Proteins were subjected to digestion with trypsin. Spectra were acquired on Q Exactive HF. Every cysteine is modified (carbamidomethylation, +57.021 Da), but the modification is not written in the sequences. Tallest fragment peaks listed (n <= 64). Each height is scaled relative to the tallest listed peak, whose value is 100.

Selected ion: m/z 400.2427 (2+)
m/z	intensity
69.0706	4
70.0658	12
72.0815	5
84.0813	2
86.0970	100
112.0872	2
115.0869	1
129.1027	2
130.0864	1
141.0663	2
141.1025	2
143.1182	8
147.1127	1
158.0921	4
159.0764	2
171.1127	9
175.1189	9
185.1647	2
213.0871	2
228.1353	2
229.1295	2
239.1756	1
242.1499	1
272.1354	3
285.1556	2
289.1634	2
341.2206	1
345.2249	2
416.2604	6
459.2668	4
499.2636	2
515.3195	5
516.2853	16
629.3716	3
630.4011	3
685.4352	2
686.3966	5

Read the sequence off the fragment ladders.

The neutral mass is 798.471 Da for the 2+ precursor at m/z 400.2427.

The y series goes from the C-terminus, and its starting value is water plus a proton (19.018):
y1 175.1189: +156.1011 = R
y(n) 289.1634: +114.0445 = tentatively N, or G + G
y(n) 459.2668: +170.1034 = perhaps A + V, or G + L/I (order unknown)
y(n) 516.2853: +57.0185 = G
y(n) 629.3716: +113.0863 = L/I
y(n) 686.3966: +57.0250 = G
Difference between MH+ and the last y ion: 113.08 = L/I

b ladder (N-terminus first), start = proton (1.007):
b2 171.1127: +170.1054 = perhaps A + V, or G + L/I (order unknown)
b4 341.2206: +170.1079 = perhaps A + V, or G + L/I (order unknown)

Reading, N- to C-terminus: LGLG[170.1034 Da][114.0445 Da]R (unresolved stretches are given as masses). Leu and Ile weigh the same, so both are written L.

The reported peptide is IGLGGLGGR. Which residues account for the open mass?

170.1034 = GL (calculated 170.106)
114.0445 = GG (calculated 114.043)
The whole peptide comes to 798.471 Da, against 798.471 measured.

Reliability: high
Fragment ions:
86.0970	L/I immonium
112.0872	R-NH3 immonium
143.1182	a2+
158.0921	y1-NH3+
171.1127	b2+
175.1189	y1+
228.1353	int GLG
272.1354	y3-NH3+
285.1556	int GLGG
289.1634	y3+
341.2206	b4+
459.2668	y5+
499.2636	y6-NH3+
516.2853	y6+
629.3716	y7+
686.3966	y8+